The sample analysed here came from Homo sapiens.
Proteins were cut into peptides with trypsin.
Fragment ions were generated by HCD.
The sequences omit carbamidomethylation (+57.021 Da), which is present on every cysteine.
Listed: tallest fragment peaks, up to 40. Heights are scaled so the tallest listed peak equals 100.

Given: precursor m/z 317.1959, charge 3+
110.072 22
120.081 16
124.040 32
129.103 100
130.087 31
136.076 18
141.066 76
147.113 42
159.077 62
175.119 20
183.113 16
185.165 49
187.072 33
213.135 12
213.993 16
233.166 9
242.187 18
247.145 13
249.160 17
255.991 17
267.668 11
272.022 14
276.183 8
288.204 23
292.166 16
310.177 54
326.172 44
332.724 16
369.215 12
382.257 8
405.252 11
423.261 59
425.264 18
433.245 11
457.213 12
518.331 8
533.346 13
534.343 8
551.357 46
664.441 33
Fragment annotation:
147.113 y1 +K
310.177 y2 +Y
423.261 y3 +L
551.357 y4 +K
276.183 y4²⁺
664.441 y5 +L
332.724 y5²⁺
382.257 y6²⁺ +V
187.072 b2 +GE
129.103 y1-H2O
130.087 y1-NH3
292.166 y2-H2O
405.252 y3-H2O
533.346 y4-H2O
267.668 y4-NH3²⁺
159.077 a2
242.187 int(LK)
518.331 int(LKLY)
136.076 Y immonium
Possible peptides:
  GEVLKLYK (confident)
PTMs: none
Precursor mass error: +1.5 ppm
Intensity explained: 56%
Protein's organism: Homo sapiens
Neutral mass: 948.566 Da